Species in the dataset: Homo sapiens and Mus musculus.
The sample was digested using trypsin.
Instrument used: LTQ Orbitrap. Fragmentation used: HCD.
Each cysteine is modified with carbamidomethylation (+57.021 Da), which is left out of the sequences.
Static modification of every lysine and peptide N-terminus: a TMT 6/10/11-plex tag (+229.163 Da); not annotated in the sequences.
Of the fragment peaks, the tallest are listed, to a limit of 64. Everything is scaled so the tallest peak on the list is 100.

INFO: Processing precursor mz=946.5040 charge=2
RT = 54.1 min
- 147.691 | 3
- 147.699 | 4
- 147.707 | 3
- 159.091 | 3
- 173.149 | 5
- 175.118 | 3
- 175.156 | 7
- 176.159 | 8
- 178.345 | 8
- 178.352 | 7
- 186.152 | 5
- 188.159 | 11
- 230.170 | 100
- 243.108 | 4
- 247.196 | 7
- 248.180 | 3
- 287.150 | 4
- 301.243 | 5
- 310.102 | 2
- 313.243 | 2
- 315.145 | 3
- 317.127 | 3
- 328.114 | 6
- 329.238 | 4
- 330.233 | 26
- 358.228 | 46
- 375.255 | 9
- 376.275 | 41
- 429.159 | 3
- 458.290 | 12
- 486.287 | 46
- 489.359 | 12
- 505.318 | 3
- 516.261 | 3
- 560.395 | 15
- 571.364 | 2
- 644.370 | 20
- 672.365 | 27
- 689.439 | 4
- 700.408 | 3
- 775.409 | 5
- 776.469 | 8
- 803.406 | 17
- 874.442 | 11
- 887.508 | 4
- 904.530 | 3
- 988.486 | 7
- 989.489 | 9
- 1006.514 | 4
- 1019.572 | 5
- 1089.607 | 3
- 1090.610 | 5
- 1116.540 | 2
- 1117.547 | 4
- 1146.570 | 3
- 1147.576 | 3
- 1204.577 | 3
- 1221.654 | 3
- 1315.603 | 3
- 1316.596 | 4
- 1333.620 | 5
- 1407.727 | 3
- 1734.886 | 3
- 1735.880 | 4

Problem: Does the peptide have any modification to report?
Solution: No.

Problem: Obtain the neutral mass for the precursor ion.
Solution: 1890.993 Da, where the mass equals 2 times (m/z − 1.00728).

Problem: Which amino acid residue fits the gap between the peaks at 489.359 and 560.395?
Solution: The observed gap, 71.036, agrees with the residue mass of alanine (A), 71.037.

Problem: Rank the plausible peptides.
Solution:
  QQWMANQSEALK [99%]

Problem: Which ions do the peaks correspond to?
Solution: 376.275: y1, 489.359: y2, 560.395: y3, 689.439: y4, 776.469: y5, 904.530: y6, 1089.607: y8, 358.228: b1, 486.287: b2, 672.365: b3, 803.406: b4, 874.442: b5, 988.486: b6, 1116.540: b7, 887.508: y6-NH3, 1315.603: b9-NH3, 330.233: a1, 458.290: a2, 644.370: a3, 775.409: a4, 243.108: internal NQ, 287.150: internal QW-CO, 315.145: internal QW, 317.127: internal MAN, 159.091: imm. W, 230.170: intact tag, 1316.596: b9-NH3+i

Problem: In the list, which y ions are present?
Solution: y1, y2, y3, y4, y5, y6 and y8.

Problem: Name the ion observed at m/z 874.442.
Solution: The signal at m/z 874.442 is annotated b5: the first 5 residues (QQWMA), charge 1+.

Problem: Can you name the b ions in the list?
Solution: b1, b2, b3, b4, b5, b6 and b7.